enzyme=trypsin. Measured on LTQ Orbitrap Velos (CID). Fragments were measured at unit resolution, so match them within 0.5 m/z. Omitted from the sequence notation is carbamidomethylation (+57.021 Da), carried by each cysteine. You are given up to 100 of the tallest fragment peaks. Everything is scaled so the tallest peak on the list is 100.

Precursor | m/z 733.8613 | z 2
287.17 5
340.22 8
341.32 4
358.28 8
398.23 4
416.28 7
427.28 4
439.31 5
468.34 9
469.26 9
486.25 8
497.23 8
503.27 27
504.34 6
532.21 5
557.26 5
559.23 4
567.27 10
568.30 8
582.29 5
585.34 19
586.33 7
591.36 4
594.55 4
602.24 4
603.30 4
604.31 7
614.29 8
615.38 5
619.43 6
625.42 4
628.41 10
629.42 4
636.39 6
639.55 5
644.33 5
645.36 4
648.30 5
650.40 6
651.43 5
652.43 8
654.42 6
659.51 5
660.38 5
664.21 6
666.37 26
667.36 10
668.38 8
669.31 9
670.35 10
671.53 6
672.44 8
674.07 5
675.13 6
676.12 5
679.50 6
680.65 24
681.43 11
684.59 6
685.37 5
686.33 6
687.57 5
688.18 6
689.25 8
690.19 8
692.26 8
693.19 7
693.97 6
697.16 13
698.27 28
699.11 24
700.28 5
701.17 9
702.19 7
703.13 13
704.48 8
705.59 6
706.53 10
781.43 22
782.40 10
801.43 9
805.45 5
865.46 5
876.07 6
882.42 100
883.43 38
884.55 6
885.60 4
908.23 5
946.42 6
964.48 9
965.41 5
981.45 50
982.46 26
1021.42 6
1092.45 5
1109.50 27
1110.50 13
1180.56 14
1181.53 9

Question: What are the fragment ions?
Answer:
416.28,y3
503.27,y4
666.37,y5
781.43,y6
882.42,y7
981.45,y8
1109.50,y9
1180.56,y10
287.17,b4
358.28,b5
486.25,b6
585.34,b7
686.33,b8
801.43,b9
964.48,b10
398.23,y3-H2O
648.30,y5-H2O
865.46,y7-NH3
340.22,b5-H2O
567.27,b7-H2O
669.31,b8-NH3
946.42,b10-H2O
557.26,a7
504.34,y4 iso1
586.33,b7 iso1
667.36,y5 iso1
782.40,y6 iso1
883.43,y7 iso1
965.41,b10 iso1
982.46,y8 iso1
1110.50,y9 iso1
1181.53,y10 iso1

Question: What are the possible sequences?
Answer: TGGAAQVTDYSLQR
Certainty: almost certain, 99%

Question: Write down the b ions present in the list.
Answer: b4, b5, b6, b7, b8, b9 and b10.